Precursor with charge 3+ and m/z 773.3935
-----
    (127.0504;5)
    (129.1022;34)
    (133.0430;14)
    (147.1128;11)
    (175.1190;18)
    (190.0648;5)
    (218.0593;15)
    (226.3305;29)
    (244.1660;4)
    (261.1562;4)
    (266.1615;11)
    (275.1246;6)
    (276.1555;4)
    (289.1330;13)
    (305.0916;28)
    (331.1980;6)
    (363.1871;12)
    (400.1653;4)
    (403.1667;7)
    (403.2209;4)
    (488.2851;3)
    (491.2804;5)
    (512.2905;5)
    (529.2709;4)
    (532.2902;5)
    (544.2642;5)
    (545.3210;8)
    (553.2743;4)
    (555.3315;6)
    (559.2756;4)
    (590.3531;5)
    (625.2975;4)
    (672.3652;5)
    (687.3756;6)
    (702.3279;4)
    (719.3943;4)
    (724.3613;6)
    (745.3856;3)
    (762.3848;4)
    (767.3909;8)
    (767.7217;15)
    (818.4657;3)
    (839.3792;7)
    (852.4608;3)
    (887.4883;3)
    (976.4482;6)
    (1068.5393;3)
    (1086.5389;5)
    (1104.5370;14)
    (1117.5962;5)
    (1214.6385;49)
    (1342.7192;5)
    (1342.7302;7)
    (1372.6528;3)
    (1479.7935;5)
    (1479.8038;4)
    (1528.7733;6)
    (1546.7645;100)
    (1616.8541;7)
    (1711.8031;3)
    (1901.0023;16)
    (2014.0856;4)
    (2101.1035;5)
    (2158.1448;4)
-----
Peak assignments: y1 (147.1128) | y2 (276.1555) | y3 (363.1871) | y4 (491.2804) | y5 (590.3531) | y6 (719.3943) | y7 (818.4657) | y11 (1117.5962) | y12 (1214.6385) | y13 (1342.7302) | y14 (1479.7935) | y15 (1616.8541) | y18 (1901.0023) | y19 (2014.0856) | y20 (2101.1035) | y21 (2158.1448) | b2 (218.0593) | b3 (305.0916) | b7 (702.3279) | b8 (839.3792) | b9 (976.4482) | b10 (1104.5370) | b14 (1372.6528) | b21 2+ (1086.5389) | y1-H2O (129.1022) | b4-H2O (400.1653) | b10-NH3 2+ (544.2642) | b17-NH3 (1711.8031) | a1 (133.0430) | a2 (190.0648) | prec-H2O 3+ (767.3909) | prec-NH3 3+ (767.7217) | HK internal (266.1615) | HH internal (275.1246) | HHK internal (403.2209)
What it could be:
#1 C(cam)GSLGNIHHKPGGGQVEVKSEK 99%
Mods: carbamidomethylation on C1; Formula: C97H160N32O32S; Share of listed intensity explained: 55%; Cleavages seen: 17 of 21

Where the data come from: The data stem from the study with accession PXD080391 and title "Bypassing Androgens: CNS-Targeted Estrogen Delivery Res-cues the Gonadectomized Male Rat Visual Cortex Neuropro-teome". The sample is from Rattus norvegicus. Experimental condition: strain: Brown Norway; material: visual cortex; treatment: orchiectomy. Cleaved with trypsin. MS used: Orbitrap Exploris 480.